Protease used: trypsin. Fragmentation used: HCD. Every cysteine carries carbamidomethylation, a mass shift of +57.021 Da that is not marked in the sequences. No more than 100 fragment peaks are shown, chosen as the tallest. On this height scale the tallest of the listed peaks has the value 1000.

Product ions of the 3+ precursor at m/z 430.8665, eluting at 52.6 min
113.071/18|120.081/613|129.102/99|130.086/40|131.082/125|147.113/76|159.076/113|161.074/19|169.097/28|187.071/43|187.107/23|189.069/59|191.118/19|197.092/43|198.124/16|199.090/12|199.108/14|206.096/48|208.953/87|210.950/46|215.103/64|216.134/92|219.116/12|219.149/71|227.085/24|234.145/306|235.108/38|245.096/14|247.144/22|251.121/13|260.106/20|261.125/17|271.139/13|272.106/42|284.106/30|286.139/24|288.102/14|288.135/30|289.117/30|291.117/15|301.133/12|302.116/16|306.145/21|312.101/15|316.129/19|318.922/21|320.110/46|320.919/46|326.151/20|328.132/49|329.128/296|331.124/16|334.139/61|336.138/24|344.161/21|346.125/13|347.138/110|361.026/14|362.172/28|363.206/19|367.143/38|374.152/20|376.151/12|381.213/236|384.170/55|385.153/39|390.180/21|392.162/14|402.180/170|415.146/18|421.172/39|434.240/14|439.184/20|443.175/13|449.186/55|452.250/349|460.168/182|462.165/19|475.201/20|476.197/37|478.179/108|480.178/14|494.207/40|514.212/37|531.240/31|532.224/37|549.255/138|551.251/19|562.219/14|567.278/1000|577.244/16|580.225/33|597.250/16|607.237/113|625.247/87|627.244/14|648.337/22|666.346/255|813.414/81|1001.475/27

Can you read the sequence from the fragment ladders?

The 3+ precursor ion, m/z 430.8665, has neutral mass 1289.578 Da.

Reading from the C-terminal end, the y series starts at water plus a proton (19.018):
y1 147.113: +128.095 = K
y2 234.145: +87.032 = S
y3 381.213: +147.068 = F
y4 452.250: +71.037 = A
y5 567.278: +115.028 = D
y6 666.346: +99.068 = V
y7 813.414: +147.068 = F
y9 1001.475: +188.061 = a gap (could be G + M, or S + T, in either order)
From the last y ion to the intact peptide (MH+): 289.11 = an open gap

Start at 1.007 (a proton) and follow the b series from the N-terminus:
b2 159.076: +158.069 = a gap (could be A + S, or G + T, in either order)
b4 347.138: +188.062 = a gap (could be G + M, or S + T, in either order)
b5 478.179: +131.041 = M
b6 625.247: +147.068 = F

The complement of y 1001.475 lies 131.04 from b 159.076: M
The complement of y 1001.475 lies 57.02 from b 347.138: G

Partial sequence: <gap 158.069>MGMFVDAFSK.

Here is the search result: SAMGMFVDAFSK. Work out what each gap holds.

The gap of 158.069 is SA, calculated 158.069.
Whole peptide: calculated 1289.578 Da, measured 1289.578.

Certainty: 0.99
Marked peaks: y5+ at 567.278 | immonium F at 120.081 | y4+ at 452.250 | y2+ at 234.145 | b4-H2O+ at 329.128 | y6+ at 666.346 | y3+ at 381.213 | b5-H2O+ at 460.168 | a2+ at 131.082 | b2+ at 159.076 | b6-H2O+ at 607.237 | b4+ at 347.138 | b5+ at 478.179 | y1-H2O+ at 129.102 | y2-H2O+ at 216.134 | b6+ at 625.247 | y7+ at 813.414 | y1+ at 147.113 | int. FV-CO at 219.149 | int. VD at 215.103 | int. DAF at 334.139 | int. MG at 189.069 | int. MGM at 320.110 | int. DA at 187.071 | b3-H2O+ at 272.106 | y1-NH3+ at 130.086 | int. DAFS at 421.172 | int. FS at 235.108 | int. AFS-H2O at 288.135 | int. FVD at 362.172 | y9+ at 1001.475 | int. GMF at 336.138 | int. VDA at 286.139 | int. VD-CO at 187.107 | int. FV at 247.144 | y6-H2O+ at 648.337 | int. AFS at 306.145 | int. AMG at 260.106 | y3-H2O+ at 363.206 | int. MG-CO at 161.074 | a6+ at 597.250 | y4-H2O+ at 434.240